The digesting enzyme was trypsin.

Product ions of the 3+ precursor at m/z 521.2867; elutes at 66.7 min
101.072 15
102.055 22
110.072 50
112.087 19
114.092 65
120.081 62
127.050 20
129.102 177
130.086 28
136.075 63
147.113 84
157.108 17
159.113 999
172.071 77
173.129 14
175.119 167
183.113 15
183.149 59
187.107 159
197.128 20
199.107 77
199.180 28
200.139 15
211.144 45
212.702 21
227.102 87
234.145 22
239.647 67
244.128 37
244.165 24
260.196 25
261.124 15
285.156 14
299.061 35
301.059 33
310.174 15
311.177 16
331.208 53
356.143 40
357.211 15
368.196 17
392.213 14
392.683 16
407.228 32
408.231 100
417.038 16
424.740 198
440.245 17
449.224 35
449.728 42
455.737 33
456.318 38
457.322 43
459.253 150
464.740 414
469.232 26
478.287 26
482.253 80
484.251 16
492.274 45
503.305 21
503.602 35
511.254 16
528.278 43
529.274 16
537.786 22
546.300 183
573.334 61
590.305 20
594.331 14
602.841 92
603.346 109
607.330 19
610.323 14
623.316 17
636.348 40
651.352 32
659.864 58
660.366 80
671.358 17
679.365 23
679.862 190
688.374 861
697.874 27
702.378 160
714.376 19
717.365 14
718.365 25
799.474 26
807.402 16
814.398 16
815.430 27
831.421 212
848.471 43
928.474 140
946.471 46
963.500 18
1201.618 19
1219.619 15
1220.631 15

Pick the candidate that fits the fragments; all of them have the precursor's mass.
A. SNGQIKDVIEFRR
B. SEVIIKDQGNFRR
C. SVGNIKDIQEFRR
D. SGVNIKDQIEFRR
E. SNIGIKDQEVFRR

C, sequence SVGNIKDIQEFRR.

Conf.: 0.99
What each peak is:
mz,ion
101.072,imm. Q
102.055,imm. E
112.087,imm. R-NH3
120.081,imm. F
157.108,y1-H2O
159.113,a2
172.071,int GN
175.119,y1
187.107,b2
239.647,y3++
244.128,b3
285.156,int GNI
357.211,int IKD
368.196,y5++
424.740,y6++
440.245,y10+++
459.253,y11+++
478.287,y3
482.253,y7++
492.274,y12+++
537.786,y8-NH3++
546.300,y8++
590.305,y4-NH3
594.331,y9-NH3++
602.841,y9++
603.346,y9++ isotope
607.330,y4
651.352,y10-NH3++
659.864,y10++
660.366,y10++ isotope
679.365,y11-H2O++
679.862,y11-NH3++
688.374,y11++
714.376,b7
718.365,y5-NH3
848.471,y6
946.471,y7-NH3
963.500,y7